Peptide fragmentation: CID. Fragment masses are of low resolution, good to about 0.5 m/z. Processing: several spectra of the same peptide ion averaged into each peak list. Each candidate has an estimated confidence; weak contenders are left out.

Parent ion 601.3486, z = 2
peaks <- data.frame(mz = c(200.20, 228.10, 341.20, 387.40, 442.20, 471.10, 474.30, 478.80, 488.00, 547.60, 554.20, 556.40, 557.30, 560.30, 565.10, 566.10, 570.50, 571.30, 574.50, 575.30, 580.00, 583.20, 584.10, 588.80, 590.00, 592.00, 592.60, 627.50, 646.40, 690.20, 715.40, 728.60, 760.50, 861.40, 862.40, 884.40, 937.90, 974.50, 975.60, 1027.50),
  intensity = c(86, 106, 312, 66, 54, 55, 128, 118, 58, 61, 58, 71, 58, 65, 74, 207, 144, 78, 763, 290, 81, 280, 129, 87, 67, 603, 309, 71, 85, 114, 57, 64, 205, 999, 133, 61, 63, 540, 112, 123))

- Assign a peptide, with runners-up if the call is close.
  NLITNATSLVR
Reliability: 99%

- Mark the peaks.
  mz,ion
200.20,a2
228.10,b2
341.20,b3
387.40,y3
442.20,b4
474.30,y4
478.80,y9-H2O^2
488.00,y9^2
556.40,b5
575.30,y5
592.00,prec-H2O^2
627.50,b6
646.40,y6
760.50,y7
861.40,y8
862.40,y8 M+1
974.50,y9
975.60,y9 M+1
1027.50,b10